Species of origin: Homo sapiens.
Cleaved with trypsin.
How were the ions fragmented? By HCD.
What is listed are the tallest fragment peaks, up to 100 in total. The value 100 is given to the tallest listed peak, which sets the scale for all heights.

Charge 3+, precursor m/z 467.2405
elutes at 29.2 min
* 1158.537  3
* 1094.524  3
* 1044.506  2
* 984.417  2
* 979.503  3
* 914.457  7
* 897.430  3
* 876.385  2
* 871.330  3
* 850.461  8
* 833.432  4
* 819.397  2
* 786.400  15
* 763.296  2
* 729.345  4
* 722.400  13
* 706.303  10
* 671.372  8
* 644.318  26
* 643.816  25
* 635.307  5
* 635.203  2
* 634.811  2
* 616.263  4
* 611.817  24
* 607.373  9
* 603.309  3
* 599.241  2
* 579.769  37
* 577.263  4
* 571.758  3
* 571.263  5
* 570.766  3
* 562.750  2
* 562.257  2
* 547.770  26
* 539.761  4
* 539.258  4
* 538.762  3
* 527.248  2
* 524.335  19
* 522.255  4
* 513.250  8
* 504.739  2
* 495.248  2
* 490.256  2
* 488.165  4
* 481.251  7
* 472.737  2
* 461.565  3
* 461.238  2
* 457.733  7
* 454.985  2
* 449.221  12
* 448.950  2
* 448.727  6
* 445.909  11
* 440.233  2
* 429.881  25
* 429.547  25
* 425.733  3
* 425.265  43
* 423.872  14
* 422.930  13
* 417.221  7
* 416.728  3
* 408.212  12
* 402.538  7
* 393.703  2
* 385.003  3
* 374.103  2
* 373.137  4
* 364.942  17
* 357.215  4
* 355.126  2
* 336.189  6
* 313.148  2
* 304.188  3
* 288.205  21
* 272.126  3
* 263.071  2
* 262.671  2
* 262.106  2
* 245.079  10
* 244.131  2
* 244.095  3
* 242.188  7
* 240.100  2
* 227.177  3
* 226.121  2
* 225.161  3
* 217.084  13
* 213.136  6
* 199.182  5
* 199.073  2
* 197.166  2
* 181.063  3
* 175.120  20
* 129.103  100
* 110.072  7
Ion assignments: 110.072 (imm H), 175.120 (y1+), 213.136 (y3++), 225.161 (b2-NH3+), 242.188 (b2+), 262.671 (y4++), 288.205 (y2+), 304.188 (y5-CH4SO++), 336.189 (y5++), 355.126 (internal-DEQ-H2O), 357.215 (b3+), 373.137 (internal-DEQ), 393.703 (y6++), 425.265 (y3+), 425.733 (y7-CH4SO++), 429.547 (y10+++), 429.881 (y10+++ isotope), 445.909 (parent-CH4SO+++), 448.727 (y7-H2O++), 449.221 (y7-NH3++), 457.733 (y7++), 461.238 (parent-H2O+++), 461.565 (parent-NH3+++), 488.165 (internal-DEQD), 490.256 (y8-CH4SO++), 513.250 (y8-H2O++), 522.255 (y8++), 524.335 (y4+), 547.770 (y9-CH4SO++), 570.766 (y9-H2O++), 579.769 (y9++), 607.373 (y5-CH4SO+), 611.817 (y10-CH4SO++), 634.811 (y10-H2O++), 635.307 (y10-NH3++), 643.816 (y10++), 644.318 (y10++ isotope), 671.372 (y5+), 722.400 (y6-CH4SO+), 729.345 (b6+), 786.400 (y6+), 850.461 (y7-CH4SO+), 876.385 (b7+), 897.430 (y7-NH3+), 914.457 (y7+), 979.503 (y8-CH4SO+), 1094.524 (y9-CH4SO+), 1158.537 (y9+)
Top candidate: IKDEQDM(+15.99)VHIR
Certainty: almost certain, 99%
Calculated mass: 1398.6925 Da | Explained intensity: 61% | Bonds covered: 10 of 10 | Source protein: NUAK family SNF1-like kinase 1 (NUAK1, O60285) | Residues whose order the peaks leave open: none